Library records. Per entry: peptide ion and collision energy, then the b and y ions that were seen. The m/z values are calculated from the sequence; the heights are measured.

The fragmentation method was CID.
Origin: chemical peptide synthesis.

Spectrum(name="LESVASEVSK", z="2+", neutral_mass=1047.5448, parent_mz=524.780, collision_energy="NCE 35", masses=np.array([234.145, 243.134, 310.666, 330.166, 333.213, 360.200, 403.716, 429.234, 462.256, 468.238, 500.271, 549.288, 587.304, 620.325, 716.346, 719.393, 806.425, 815.415, 902.447, 935.468]), heights=np.array([29, 350, 1, 61, 18, 2, 15, 56, 32, 10, 42, 142, 14, 339, 9, 89, 1000, 23, 20, 27]), annotation=["y2", "b2", "y6++", "b3", "y3", "y7++", "y8++", "b4", "y4", "y9++", "b5", "y5", "b6", "y6", "b7", "y7", "y8", "b8", "b9", "y9"])

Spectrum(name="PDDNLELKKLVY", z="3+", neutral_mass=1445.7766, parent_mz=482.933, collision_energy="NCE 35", masses=np.array([182.081, 213.087, 281.150, 325.715, 328.114, 382.257, 394.234, 442.157, 446.779, 503.321, 522.329, 527.282, 555.241, 560.342, 583.824, 617.856, 633.359, 650.424, 675.369, 684.284, 763.508, 797.368, 892.550, 925.463, 1005.634, 1053.557]), heights=np.array([349, 96, 98, 34, 108, 1000, 16, 222, 31, 32, 128, 186, 219, 198, 306, 708, 753, 175, 918, 225, 168, 36, 33, 20, 3, 22]), annotation=["y1", "b2", "y2", "y5++", "b3", "y6++", "y3", "b4", "y7++", "y8++", "y4", "b9++", "b5", "y9++", "b10++", "y10++", "b11++", "y5", "y11++", "b6", "y6", "b7", "y7", "b8", "y8", "b9"])

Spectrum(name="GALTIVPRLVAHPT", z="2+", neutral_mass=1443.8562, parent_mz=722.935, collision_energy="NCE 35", masses=np.array([217.118, 242.150, 343.198, 354.177, 397.238, 425.214, 445.764, 456.282, 461.298, 495.298, 510.832, 524.283, 546.350, 551.840, 555.350, 602.364, 614.880, 637.367, 652.403, 658.906, 663.406, 694.425, 793.468, 808.504, 890.521, 921.588, 989.589, 1020.656, 1091.693, 1102.673, 1203.721, 1228.752, 1316.805, 1325.805]), heights=np.array([139, 12, 59, 50, 8, 56, 12, 53, 5, 27, 23, 18, 23, 49, 45, 149, 969, 18, 9, 96, 188, 22, 19, 19, 686, 34, 343, 189, 646, 118, 63, 1000, 2, 1]), annotation=["y2", "b3", "b4", "y3", "y7++", "y4", "y8++", "b5", "b9++", "y9++", "b10++", "y5", "b11++", "y10++", "b6", "y11++", "b12++", "y6", "b7", "y12++", "b13++", "y13++", "y7", "b8", "y8", "b9", "y9", "b10", "b11", "y10", "y11", "b12", "y12", "b13"])

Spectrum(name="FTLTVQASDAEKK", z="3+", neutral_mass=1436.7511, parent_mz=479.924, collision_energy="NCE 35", masses=np.array([138.108, 147.113, 202.629, 238.147, 249.123, 275.208, 295.661, 339.177, 362.207, 374.695, 404.250, 438.725, 463.255, 475.287, 488.259, 538.783, 562.324, 590.314, 595.325, 645.849, 646.330, 677.346, 690.382, 748.384, 761.419, 848.451, 876.442, 963.478, 975.511, 1034.515, 1163.558]), heights=np.array([1, 5, 1, 2, 88, 18, 3, 4, 2, 7, 2, 9, 10, 4, 22, 94, 4, 14, 1000, 217, 217, 9, 2, 11, 2, 1, 3, 3, 1, 1, 1]), annotation=["y2++", "y1", "y3++", "y4++", "b2", "y2", "y5++", "y6++", "b3", "y7++", "y3", "y8++", "b4", "y4", "y9++", "y10++", "b5", "y5", "y11++", "y12++", "b12++", "y6", "b6", "y7", "b7", "b8", "y8", "b9", "y9", "b10", "b11"])

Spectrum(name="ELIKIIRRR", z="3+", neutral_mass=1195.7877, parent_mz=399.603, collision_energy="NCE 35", masses=np.array([175.119, 243.134, 244.164, 300.706, 331.220, 357.248, 421.296, 433.795, 477.838, 484.313, 487.321, 511.845, 534.380, 710.481, 841.584, 866.582]), heights=np.array([225, 132, 67, 112, 48, 180, 467, 18, 1000, 19, 5, 208, 76, 13, 6, 6]), annotation=["y1", "b2", "y3++", "y4++", "y2", "y5++", "y6++", "b7++", "y7++", "b4", "y3", "b8++", "y8++", "b6", "y6", "b7"])

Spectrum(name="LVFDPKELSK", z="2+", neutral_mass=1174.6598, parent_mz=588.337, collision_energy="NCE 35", masses=np.array([213.160, 234.145, 347.229, 351.213, 360.228, 408.727, 415.226, 471.768, 475.255, 476.271, 482.261, 515.284, 531.795, 572.308, 604.366, 700.403, 701.419, 816.446, 829.445, 942.529, 963.515, 1029.562, 1062.583]), heights=np.array([235, 31, 74, 374, 32, 22, 3, 7, 178, 60, 1000, 16, 281, 28, 23, 26, 837, 239, 75, 52, 785, 59, 18]), annotation=["b2", "y2", "y3", "y6++", "b3", "y7++", "b7++", "b8++", "b4", "y4", "y8++", "b9++", "y9++", "b5", "y5", "b6", "y6", "y7", "b7", "b8", "y8", "b9", "y9"])

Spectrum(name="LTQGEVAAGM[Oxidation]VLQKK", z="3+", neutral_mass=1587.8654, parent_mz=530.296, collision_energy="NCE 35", masses=np.array([202.137, 215.139, 275.208, 308.213, 343.198, 400.219, 403.266, 410.241, 445.760, 481.279, 516.350, 530.813, 595.334, 615.419, 623.845, 628.330, 687.874, 699.367, 738.398, 762.454, 770.404, 819.476, 827.426, 890.513, 961.550, 974.461, 1060.618, 1073.530, 1246.682, 1314.672]), heights=np.array([1, 81, 3, 3, 10, 9, 14, 6, 17, 32, 15, 2, 21, 7, 337, 5, 1000, 2, 257, 3, 1, 4, 2, 7, 5, 1, 1, 1, 1, 1]), annotation=["y3++", "b2", "y2", "y5++", "b3", "b4", "y3", "y7++", "y8++", "y9++", "y4", "y10++", "y11++", "y5", "y12++", "b6", "y13++", "b7", "y14++", "y6", "b8", "y7", "b9", "y8", "y9", "b10", "y10", "b11", "y12", "b13"])